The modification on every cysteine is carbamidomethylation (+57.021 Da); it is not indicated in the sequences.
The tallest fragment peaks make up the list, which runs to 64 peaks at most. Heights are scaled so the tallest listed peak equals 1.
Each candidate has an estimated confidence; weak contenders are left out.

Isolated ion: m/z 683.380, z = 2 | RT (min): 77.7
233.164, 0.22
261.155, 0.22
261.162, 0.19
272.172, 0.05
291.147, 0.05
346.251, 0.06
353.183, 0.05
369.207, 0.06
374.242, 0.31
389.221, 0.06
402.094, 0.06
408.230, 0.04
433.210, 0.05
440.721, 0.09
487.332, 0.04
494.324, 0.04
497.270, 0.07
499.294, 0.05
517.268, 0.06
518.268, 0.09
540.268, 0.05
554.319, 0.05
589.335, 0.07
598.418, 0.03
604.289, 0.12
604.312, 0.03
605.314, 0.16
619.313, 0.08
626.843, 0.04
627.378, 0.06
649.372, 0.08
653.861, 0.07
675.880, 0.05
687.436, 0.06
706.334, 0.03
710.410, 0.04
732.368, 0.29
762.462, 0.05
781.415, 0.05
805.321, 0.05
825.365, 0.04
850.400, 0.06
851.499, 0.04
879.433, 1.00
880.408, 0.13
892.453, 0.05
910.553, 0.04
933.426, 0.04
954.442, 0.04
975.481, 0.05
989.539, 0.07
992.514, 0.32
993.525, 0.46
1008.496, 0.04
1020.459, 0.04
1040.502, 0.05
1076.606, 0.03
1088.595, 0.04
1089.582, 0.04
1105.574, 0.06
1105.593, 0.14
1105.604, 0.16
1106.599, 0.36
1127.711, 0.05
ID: IFIIFQSLNDR
Probability correct: 0.99
Could also be: none in contention
Share of listed intensity explained: 44%
Bond coverage: 8 of 10
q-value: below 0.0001
Measured neutral mass: 1364.745 Da
Stretches of unproven order: L8-N9, D10-R11
Labelled peaks: 517.268 is y4, 604.312 is y5, 732.368 is y6, 879.433 is y7, 992.514 is y8, 1105.604 is y9, 626.843 is y10 2+, 261.162 is b2, 374.242 is b3, 487.332 is b4, 762.462 is b6, 1076.606 is b9, 975.481 is y8-NH3, 1088.595 is y9-NH3, 233.164 is a2, 346.251 is a3, 389.221 is internal-IFQ

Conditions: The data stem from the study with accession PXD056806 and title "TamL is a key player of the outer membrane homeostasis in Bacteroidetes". The biological source of the sample is Flavobacterium johnsoniae. Sample conditions: medium: CYE medium. The digestion used trypsin. The instrument was timsTOF Pro.